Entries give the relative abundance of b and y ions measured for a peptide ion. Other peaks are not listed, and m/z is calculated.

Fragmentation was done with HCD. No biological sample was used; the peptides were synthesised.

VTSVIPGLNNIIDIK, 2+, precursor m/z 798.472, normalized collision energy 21
147.113 1 y1
201.123 2 b2
260.197 1 y2
288.155 2 b3
375.224 2 y3
387.224 17 b4
488.308 1 y4
500.308 30 b5
548.822 15 y10 2+
597.361 1 b6
601.392 1 y5
605.364 5 y11 2+
654.382 1 b7
654.898 1 y12 2+
698.414 2 y13 2+
715.435 1 y6
748.938 1 y14 2+
767.466 1 b8
829.478 2 y7
881.509 1 b9
942.562 1 y8
999.583 3 y9
1096.636 100 y10
1108.636 1 b11
1209.720 8 y11
1221.720 1 b12
1308.789 1 y12
1336.747 1 b13
1395.821 2 y13
1449.831 1 b14

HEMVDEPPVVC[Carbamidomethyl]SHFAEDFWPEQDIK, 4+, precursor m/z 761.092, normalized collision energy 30
147.113 7 y1
260.197 17 y2
267.109 21 b2
365.193 20 y6 2+
371.147 3 b6 2+
375.224 2 y3
398.149 8 b3
419.674 2 b7 2+
458.232 2 y7 2+
497.218 10 b4
503.282 5 y4
612.245 17 b5
632.325 5 y5
729.378 100 y6
741.287 48 b6
832.863 3 b14 2+
915.457 10 y7
932.903 3 b16 2+
990.417 19 b17 2+
1034.461 3 b9
1063.951 6 b18 2+
1102.510 2 y18 2+

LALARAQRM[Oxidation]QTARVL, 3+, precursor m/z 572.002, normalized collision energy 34
132.102 32 y1
185.128 100 b2
231.170 16 y2
298.213 17 b3
440.777 57 b8 2+
458.309 40 y4
514.295 14 b9 2+
525.351 11 b5
559.356 25 y5
559.809 6 y9 2+
595.327 24 y10 2+
664.367 6 b12 2+
673.378 7 y11 2+
687.415 32 y6
724.446 8 b7
742.417 7 b13 2+
834.450 8 y7

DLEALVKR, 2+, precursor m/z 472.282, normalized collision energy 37
175.119 61 y1
229.118 63 b2
258.187 6 y4 2+
293.705 11 y5 2+
303.214 25 y2
358.161 24 b3
358.227 6 y6 2+
402.282 43 y3
414.769 5 y7 2+
429.198 8 b4
515.366 49 y4
542.282 1 b5
586.404 100 y5
715.446 100 y6
828.530 1 y7

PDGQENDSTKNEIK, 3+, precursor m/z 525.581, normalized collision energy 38
147.113 100 y1
213.087 56 b2
260.197 69 y2
270.108 35 b3
398.167 38 b4
503.282 37 y4
527.210 25 b5
589.288 44 y10 2+
593.752 13 b11 2+
631.377 15 y5
658.273 15 b12 2+
681.828 33 y12 2+
739.342 25 y13 2+
934.484 27 y8
1048.527 16 y9

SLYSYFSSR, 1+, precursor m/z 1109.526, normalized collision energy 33
175.119 100 y1
201.123 41 b2
262.151 17 y2
349.183 18 y3
364.187 56 b3
451.219 58 b4
496.251 24 y4
614.282 15 b5
659.315 25 y5
746.347 26 y6
761.350 20 b6
848.383 8 b7
909.410 14 y7

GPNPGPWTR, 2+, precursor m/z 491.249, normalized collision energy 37
155.081 20 b2
175.119 10 y1
269.124 5 b3
276.167 5 y2
280.153 7 y4 2+
308.664 1 y5 2+
357.190 11 y6 2+
366.177 1 b4
423.199 1 b5
462.246 3 y3
559.299 19 y4
616.320 27 y5
713.373 100 y6
827.416 19 y7

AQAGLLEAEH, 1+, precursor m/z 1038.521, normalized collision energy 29
156.077 74 y1
200.103 20 b2
271.140 11 b3
285.119 31 y2
328.162 24 b4
356.156 99 y3
441.246 59 b5
485.199 100 y4
554.330 37 b6
598.283 78 y5
683.372 48 b7
711.367 18 y6
754.409 44 b8
768.389 41 y7
839.426 59 y8
883.452 46 b9
967.484 3 y9

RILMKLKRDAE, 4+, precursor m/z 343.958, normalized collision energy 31
148.060 33 y1
219.098 5 y2
270.192 100 b2
366.206 9 y6 2+
383.277 58 b3
385.578 23 b9 3+
409.257 7 b10 3+
430.253 31 y7 2+
490.226 7 y4
495.774 27 y8 2+
514.317 27 b4
618.321 29 y5
731.405 43 y6
859.500 9 y7

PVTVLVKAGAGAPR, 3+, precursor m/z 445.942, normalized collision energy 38
175.119 8 y1
197.128 25 b2
272.172 11 y2
298.176 18 b3
300.167 1 y7 2+
343.209 3 y3
364.214 21 y8 2+
369.250 5 b7 2+
397.245 12 b4
400.230 18 y4
413.748 4 y9 2+
470.290 3 y10 2+
471.267 12 y5
510.329 4 b5
519.825 1 y11 2+
528.289 68 y6
570.348 1 y12 2+
599.326 100 y7
727.421 66 y8
826.489 32 y9
939.573 21 y10
1038.642 3 y11